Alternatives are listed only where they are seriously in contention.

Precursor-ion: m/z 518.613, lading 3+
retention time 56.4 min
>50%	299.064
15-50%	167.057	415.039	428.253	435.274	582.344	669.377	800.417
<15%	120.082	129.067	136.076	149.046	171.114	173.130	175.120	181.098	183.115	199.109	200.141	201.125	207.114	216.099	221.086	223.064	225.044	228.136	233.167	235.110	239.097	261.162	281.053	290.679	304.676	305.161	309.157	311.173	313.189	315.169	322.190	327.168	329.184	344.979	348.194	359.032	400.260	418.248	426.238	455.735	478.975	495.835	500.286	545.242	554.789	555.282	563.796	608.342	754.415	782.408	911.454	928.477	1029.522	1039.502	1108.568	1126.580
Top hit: ISQVPTQMSFLFR
Match confidence: 0.99
Modifications: none; Theoretical neutral mass: 1552.8072 Da; Matched intensity: 60%; Backbone bonds with an ion: 11 of 12; Protein: Short transient receptor potential channel 4-associated protein (TRPC4AP, Q8TEL6); Residues: 659-671; Residues the ladder does not order: I1-S2
Ions assigned:
y1	175.120
y2	322.190
y3	435.274
y4	582.344
y5	669.377
y6	800.417
y7	928.477
y8	1029.522
y9	1126.580
y9^2	563.796
b2	201.125
b3	329.184
b4	428.253
b7	754.415
y2-NH3	305.161
y3-NH3	418.248
y6-H2O	782.408
y7-NH3	911.454
y7-H2O^2	455.735
y9-H2O	1108.568
y9-H2O^2	554.789
y9-NH3^2	555.282
b2-H2O	183.115
b3-H2O	311.173
b6-H2O	608.342
a2	173.130
a4	400.260
int(PT-CO)	171.114
int(PT-H2O)	181.098
int(PT)	199.109
int(QV-CO)	200.141
int(SF-CO)	207.114
int(SQ)	216.099
int(QV)	228.136
int(FL-CO)	233.167
int(SF)	235.110
int(FL)	261.162
int(PTQ-H2O)	309.157
int(SQV)	315.169
int(PTQ)	327.168
int(SFL)	348.194
int(QVPT)	426.238
int(PTQMS)	545.242
imm(F)	120.082

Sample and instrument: The sample was obtained from Homo sapiens. These are HCD spectra.